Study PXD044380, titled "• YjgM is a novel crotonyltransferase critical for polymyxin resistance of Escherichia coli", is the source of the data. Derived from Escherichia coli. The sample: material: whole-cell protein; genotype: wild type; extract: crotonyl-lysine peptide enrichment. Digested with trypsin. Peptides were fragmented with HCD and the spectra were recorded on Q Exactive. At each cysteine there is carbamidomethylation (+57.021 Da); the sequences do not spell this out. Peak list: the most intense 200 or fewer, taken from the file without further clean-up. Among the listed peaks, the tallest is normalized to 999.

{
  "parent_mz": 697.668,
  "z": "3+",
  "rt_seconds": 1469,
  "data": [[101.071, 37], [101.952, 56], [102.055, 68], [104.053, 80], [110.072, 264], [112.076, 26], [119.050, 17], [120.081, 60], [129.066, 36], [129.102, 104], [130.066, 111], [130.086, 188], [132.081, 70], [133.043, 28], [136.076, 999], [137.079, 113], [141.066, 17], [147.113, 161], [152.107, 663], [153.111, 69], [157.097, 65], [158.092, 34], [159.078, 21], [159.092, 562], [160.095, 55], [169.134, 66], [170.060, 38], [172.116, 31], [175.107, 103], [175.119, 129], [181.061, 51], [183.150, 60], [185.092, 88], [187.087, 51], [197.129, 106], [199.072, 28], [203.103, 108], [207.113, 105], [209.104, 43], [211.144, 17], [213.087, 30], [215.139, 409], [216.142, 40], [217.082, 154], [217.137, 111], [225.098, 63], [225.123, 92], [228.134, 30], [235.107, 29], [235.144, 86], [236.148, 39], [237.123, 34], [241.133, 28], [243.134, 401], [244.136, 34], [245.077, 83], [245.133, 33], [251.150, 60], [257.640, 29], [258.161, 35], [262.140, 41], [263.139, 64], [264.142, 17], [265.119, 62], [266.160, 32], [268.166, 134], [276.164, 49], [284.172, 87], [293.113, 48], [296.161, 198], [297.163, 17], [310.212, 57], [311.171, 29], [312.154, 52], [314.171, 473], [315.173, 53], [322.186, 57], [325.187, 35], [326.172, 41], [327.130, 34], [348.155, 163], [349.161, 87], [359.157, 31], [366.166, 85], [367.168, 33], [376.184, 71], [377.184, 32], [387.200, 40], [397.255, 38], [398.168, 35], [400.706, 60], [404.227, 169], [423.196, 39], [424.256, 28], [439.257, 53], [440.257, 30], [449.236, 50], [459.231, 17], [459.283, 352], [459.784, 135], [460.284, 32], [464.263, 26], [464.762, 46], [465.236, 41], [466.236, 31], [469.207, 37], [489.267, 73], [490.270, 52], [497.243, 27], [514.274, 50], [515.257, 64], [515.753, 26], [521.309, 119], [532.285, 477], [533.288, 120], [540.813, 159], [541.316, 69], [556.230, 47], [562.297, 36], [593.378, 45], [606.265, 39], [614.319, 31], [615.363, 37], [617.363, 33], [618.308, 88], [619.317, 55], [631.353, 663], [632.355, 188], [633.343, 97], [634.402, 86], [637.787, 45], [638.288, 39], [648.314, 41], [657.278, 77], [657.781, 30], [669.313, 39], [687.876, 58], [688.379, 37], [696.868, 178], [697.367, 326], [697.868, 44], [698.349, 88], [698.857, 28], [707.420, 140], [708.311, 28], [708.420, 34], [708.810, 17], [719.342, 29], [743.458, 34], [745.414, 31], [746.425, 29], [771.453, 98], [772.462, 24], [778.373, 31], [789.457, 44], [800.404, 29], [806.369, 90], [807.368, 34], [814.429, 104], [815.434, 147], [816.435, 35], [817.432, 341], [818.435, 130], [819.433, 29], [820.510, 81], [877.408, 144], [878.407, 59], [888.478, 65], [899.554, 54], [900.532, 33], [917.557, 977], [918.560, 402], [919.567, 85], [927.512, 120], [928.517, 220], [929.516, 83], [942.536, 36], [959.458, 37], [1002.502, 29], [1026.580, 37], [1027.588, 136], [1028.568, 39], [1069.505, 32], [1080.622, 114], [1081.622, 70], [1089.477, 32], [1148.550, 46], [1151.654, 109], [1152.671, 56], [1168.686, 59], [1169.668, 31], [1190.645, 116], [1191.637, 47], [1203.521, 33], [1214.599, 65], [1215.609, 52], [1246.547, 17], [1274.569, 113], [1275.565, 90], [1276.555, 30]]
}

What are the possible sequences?
  DEDK(cr)LHAPDNAWVQQTR [0.99]

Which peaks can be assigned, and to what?
Q immonium (101.07), E immonium (102.06), H immonium (110.07), y1-NH3 (158.09), W immonium (159.09), W immonium iso1 (160.10), y1 (175.12), a2 (217.08), b2 (245.08), y4-H2O^2 (257.64), y2 (276.16), internal LHA (322.19), internal PDN (327.13), y3-NH3 (387.20), internal APDN (398.17), y6-NH3^2 (400.71), y3 (404.23), y4-H2O (514.27), y4-NH3 (515.26), y4 (532.29), y4 iso1 (533.29), b4 (556.23), internal DK(cr)LH (562.30), y5 (631.35), y5 iso1 (632.36), b11^2 (637.79), b11^2 iso1 (638.29), b5 (669.31), a6 (778.37), y6-NH3 (800.40), b6 (806.37), b6 iso1 (807.37), y6 (817.43), y6 iso1 (818.44), y6 iso2 (819.43), b7 (877.41), b7 iso1 (878.41), y7 (888.48), b10 (1203.52), y10 (1214.60), y10 iso1 (1215.61), b11 (1274.57), b11 iso1 (1275.57)